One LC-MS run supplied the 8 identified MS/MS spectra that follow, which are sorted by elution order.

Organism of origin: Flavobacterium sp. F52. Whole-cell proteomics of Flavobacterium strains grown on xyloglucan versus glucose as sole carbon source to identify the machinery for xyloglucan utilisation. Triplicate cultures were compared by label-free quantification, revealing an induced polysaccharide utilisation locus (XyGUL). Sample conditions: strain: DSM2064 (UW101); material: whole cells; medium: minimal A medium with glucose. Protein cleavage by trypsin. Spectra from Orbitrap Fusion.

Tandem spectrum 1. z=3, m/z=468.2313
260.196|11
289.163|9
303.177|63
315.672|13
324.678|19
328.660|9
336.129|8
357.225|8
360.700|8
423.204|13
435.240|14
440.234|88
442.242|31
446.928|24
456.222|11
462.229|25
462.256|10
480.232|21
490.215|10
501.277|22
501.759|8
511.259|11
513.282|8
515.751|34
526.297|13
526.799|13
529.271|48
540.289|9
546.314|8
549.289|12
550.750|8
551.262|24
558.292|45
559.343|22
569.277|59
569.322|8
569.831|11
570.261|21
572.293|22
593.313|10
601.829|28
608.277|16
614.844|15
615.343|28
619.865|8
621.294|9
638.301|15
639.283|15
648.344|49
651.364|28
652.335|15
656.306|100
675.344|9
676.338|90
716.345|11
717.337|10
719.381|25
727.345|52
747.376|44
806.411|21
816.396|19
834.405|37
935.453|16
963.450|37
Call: GIRDSFASEHGAR - very high
Peak assignments:
303.177	y3
440.234	y4
569.277	y5
656.306	y6
328.660	y6 2+
727.345	y7
442.242	b4
529.271	b5
676.338	b6
747.376	b7
834.405	b8
963.450	b9
423.204	y4-NH3
551.262	y5-H2O
638.301	y6-H2O
639.283	y6-NH3
608.277	y11-NH3 2+
511.259	b5-H2O
816.396	b8-H2O
570.261	b11-H2O 2+
501.277	a5
648.344	a6
719.381	a7
806.411	a8
935.453	a9
462.229	precursor-H2O 3+

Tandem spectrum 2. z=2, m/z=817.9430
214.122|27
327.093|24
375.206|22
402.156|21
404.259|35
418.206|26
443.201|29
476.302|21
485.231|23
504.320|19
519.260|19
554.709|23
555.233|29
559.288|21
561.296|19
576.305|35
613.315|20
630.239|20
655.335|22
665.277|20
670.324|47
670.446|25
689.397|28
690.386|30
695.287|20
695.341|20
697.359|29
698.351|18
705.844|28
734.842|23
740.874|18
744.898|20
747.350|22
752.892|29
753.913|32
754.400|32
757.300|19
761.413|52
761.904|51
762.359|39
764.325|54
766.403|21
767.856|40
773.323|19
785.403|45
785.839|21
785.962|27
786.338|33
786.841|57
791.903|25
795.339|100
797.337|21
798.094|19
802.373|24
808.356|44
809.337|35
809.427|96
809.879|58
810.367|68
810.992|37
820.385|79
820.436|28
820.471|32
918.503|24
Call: IKNFTNEVISGERK - high
Peak assignments:
689.397	y6
697.359	y12 2+
761.413	y13 2+
744.898	b13 2+
559.288	y5-NH3
752.892	y13-NH3 2+

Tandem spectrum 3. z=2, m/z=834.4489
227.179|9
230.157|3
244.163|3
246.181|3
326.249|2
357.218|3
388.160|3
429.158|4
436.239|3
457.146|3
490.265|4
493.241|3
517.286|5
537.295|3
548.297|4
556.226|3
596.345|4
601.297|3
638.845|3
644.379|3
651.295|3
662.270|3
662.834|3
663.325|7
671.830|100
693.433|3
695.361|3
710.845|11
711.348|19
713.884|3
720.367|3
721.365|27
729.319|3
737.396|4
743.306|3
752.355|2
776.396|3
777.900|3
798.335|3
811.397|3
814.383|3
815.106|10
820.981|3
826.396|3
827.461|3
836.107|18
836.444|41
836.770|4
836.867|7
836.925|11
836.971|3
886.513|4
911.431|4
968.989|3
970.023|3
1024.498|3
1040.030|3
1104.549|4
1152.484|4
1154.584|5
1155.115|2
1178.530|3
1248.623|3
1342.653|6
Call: LIVPDDEEIKINNR - high
Peak assignments:
644.379	y5
886.513	y7
1342.653	y11
671.830	y11 2+
721.365	y12 2+
777.900	y13 2+
227.179	b2
326.249	b3
911.431	b8
662.834	y11-H2O 2+
663.325	y11-NH3 2+

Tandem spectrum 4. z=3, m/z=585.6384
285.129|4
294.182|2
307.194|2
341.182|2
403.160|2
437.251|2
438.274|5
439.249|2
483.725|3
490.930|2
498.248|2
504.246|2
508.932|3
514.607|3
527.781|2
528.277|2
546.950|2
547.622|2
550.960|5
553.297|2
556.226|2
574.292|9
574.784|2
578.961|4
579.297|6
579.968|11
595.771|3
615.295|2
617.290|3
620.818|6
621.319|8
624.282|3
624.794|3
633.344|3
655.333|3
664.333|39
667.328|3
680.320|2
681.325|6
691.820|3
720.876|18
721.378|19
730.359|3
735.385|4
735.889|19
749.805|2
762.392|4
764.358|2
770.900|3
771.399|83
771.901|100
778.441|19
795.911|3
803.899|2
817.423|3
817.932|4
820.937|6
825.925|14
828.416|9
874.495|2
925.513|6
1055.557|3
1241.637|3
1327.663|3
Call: NVTLSWEFPKDYKK - very high
Peak assignments:
438.274	y3
553.297	y4
778.441	y6
925.513	y7
527.781	y8 2+
620.818	y9 2+
1327.663	y10
664.333	y10 2+
720.876	y11 2+
771.399	y12 2+
820.937	y13 2+
547.622	y13 3+
655.333	y10-H2O 2+
762.392	y12-H2O 2+
498.248	b5-NH3
579.968	precursor-NH3 3+
341.182	int. PKD
403.160	int. SWE
504.246	int. PKDY
528.277	y8 2+ isotope
621.319	y9 2+ isotope
721.378	y11 2+ isotope
771.901	y12 2+ isotope

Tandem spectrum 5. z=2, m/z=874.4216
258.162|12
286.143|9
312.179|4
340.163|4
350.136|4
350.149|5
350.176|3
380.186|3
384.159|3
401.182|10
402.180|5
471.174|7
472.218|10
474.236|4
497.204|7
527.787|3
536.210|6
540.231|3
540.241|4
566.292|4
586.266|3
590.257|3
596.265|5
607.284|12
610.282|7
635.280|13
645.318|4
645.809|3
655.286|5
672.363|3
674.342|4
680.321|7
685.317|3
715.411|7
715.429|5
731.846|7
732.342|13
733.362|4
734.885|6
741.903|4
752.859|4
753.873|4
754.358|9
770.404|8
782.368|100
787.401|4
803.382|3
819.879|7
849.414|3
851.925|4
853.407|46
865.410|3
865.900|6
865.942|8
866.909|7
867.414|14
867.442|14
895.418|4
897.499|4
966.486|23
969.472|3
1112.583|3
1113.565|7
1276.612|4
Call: WVDAYFLAPQNMHR - very high
Peak assignments:
312.179	y2
685.317	y5
782.368	y6
853.407	y7
1113.565	y9
1276.612	y10
674.342	y11 2+
731.846	y12 2+
401.182	b3
472.218	b4
635.280	b5
895.418	b7
966.486	b8
540.231	y4-NH3
258.162	a2
607.284	a5
867.442	a7
865.410	precursor-H2O 2+
865.900	precursor-NH3 2+
340.163	int. PQN
350.136	int. DAY
497.204	int. DAYF

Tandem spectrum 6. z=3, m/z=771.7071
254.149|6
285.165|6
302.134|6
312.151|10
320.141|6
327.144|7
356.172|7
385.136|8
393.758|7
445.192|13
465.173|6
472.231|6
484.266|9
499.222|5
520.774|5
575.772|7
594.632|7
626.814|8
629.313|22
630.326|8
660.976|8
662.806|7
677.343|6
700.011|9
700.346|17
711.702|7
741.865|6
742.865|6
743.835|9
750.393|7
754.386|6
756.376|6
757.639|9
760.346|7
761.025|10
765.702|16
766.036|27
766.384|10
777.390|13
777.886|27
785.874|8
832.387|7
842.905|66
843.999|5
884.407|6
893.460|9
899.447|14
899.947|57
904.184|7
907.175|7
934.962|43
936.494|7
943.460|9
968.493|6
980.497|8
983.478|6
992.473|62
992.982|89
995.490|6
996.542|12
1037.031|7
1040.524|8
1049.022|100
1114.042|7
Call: SELDAIMAETQKEETFLTEK - high
Peak assignments:
626.814	y10 2+
677.343	y11 2+
741.865	y12 2+
777.390	y13 2+
842.905	y14 2+
899.447	y15 2+
934.962	y16 2+
992.473	y17 2+
1049.022	y18 2+
445.192	b4
629.313	b6
760.346	b7
983.478	y17-H2O 2+
1040.524	y18-NH3 2+
312.151	b3-H2O
765.702	precursor-H2O 3+
766.036	precursor-NH3 3+
302.134	int. AET
992.982	y17 2+ isotope

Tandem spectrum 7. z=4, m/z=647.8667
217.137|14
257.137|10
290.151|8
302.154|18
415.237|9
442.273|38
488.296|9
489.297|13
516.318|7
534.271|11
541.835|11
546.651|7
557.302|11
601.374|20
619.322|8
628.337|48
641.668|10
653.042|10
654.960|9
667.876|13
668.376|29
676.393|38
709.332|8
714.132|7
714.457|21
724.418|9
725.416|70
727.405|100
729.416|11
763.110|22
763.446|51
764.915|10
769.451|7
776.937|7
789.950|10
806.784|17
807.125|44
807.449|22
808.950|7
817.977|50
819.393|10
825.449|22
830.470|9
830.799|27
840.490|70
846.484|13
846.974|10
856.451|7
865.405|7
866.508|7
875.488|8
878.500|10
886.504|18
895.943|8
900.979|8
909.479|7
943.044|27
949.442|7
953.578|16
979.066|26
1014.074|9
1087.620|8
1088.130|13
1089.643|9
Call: VAMLFAALHPEIVDKLIVADIGPR - very high
Peak assignments:
442.273	y4
557.302	y5
628.337	y6
727.405	y7
840.490	y8
953.578	y9
769.451	y14 2+
817.977	y15 2+
886.504	y16 2+
943.044	y17 2+
1014.074	y19 2+
676.393	y19 3+
1087.620	y20 2+
725.416	y20 3+
763.110	y21 3+
806.784	y22 3+
830.470	y23 3+
302.154	b3
415.237	b4
290.151	int. FAA
763.446	y21 3+ isotope
807.125	y22 3+ isotope
1088.130	y20 2+ isotope

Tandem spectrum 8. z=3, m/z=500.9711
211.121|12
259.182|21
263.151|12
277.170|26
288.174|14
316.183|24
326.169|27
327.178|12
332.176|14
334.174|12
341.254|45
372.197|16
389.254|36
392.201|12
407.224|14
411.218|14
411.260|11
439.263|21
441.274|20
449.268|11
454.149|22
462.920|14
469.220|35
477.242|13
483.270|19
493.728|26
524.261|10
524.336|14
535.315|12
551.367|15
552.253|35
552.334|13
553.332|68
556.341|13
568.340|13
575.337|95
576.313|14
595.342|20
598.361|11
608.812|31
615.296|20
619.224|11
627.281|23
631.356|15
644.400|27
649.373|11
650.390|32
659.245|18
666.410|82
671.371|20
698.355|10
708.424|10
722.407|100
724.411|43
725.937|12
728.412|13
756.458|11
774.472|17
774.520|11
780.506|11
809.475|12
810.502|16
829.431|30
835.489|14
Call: VKPIDLIFSVLEK - high
Peak assignments:
575.337	y5
288.174	y5 2+
722.407	y6
835.489	y7
553.332	b5
277.170	b5 2+
666.410	b6
326.169	int. PID
334.174	int. FSV
552.334	int. PIDLI